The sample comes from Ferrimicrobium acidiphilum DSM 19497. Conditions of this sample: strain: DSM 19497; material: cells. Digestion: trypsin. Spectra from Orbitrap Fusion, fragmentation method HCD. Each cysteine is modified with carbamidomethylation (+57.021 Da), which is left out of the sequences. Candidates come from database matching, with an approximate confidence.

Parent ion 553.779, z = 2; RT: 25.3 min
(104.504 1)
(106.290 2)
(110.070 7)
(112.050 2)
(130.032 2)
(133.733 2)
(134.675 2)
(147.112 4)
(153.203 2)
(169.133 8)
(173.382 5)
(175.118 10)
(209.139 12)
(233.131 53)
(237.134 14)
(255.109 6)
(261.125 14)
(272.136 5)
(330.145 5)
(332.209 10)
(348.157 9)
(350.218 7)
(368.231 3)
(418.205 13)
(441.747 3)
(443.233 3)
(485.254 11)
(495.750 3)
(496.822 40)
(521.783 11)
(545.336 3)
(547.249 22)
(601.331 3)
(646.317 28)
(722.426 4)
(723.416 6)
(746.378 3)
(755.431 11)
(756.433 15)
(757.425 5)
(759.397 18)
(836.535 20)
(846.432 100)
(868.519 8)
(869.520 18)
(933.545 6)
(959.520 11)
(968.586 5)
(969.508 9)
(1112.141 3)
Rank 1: M[+15.9949]ISLVEGADR
Match confidence: confident
Chemical formula: C45H79N13O17S
Calculated monoisotopic mass: 1105.5438 Da
Matched intensity: 54%
Bonds covered: 8 of 9
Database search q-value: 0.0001
Observed mass: 1105.543 Da
Order not fixed by the main ion series: A8-D9
Peak labels: 175.118 is y1; 233.131 is a2; 261.125 is b2; 272.136 is y2-H2O; 330.145 is b3-H2O; 348.157 is b3; 418.205 is y4; 443.233 is b4-H2O; 521.783 is precursor-CH4SO++; 547.249 is y5; 646.317 is y6; 746.378 is b7; 759.397 is y7; 846.432 is y8; 959.520 is y9